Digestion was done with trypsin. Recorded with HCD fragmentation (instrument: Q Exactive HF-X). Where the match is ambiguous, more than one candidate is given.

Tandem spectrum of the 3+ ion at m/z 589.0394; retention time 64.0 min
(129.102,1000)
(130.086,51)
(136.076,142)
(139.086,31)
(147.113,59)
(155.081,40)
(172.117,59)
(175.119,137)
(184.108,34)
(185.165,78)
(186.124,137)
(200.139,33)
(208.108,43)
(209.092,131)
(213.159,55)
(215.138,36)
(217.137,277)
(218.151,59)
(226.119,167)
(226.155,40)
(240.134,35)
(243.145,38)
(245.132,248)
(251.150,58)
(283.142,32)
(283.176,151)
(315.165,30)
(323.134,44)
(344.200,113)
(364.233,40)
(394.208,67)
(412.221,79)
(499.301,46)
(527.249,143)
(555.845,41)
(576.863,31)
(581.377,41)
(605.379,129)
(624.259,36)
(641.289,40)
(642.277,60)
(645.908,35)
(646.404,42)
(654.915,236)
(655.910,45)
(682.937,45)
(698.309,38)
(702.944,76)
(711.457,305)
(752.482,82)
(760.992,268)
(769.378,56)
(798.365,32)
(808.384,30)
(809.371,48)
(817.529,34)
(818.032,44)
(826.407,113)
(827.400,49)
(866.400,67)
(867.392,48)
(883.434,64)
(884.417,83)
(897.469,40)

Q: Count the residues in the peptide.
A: Residue count: 15.

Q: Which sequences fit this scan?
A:
#1 MLVIVVLPVRNSLRR 0.99

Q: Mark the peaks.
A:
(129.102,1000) ?
(130.086,51) ?
(136.076,142) ?
(139.086,31) ?
(147.113,59) ?
(155.081,40) ?
(172.117,59) ?
(175.119,137) y1+
(184.108,34) ?
(185.165,78) ?
(186.124,137) ?
(200.139,33) ?
(208.108,43) ?
(209.092,131) ?
(213.159,55) ?
(215.138,36) ?
(217.137,277) a2+
(218.151,59) ?
(226.119,167) ?
(226.155,40) ?
(240.134,35) ?
(243.145,38) ?
(245.132,248) b2+
(251.150,58) ?
(283.142,32) ?
(283.176,151) ?
(315.165,30) NSL internal
(323.134,44) ?
(344.200,113) b3+
(364.233,40) ?
(394.208,67) ?
(412.221,79) ?
(499.301,46) y8++
(527.249,143) ?
(555.845,41) y9++
(576.863,31) ?
(581.377,41) ?
(605.379,129) y10++
(624.259,36) ?
(641.289,40) ?
(642.277,60) ?
(645.908,35) y11-H2O++
(646.404,42) y11-NH3++
(654.915,236) y11++
(655.910,45) ?
(682.937,45) ?
(698.309,38) ?
(702.944,76) y12-NH3++
(711.457,305) y12++
(752.482,82) y13-NH3++
(760.992,268) y13++
(769.378,56) ?
(798.365,32) ?
(808.384,30) ?
(809.371,48) ?
(817.529,34) y14++
(818.032,44) y14++ M+1
(826.407,113) ?
(827.400,49) ?
(866.400,67) ?
(867.392,48) ?
(883.434,64) ?
(884.417,83) ?
(897.469,40) ?

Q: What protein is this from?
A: E3 ubiquitin-protein ligase MYCBP2 (Mycbp2, Q7TPH6), residues 1662 to 1676.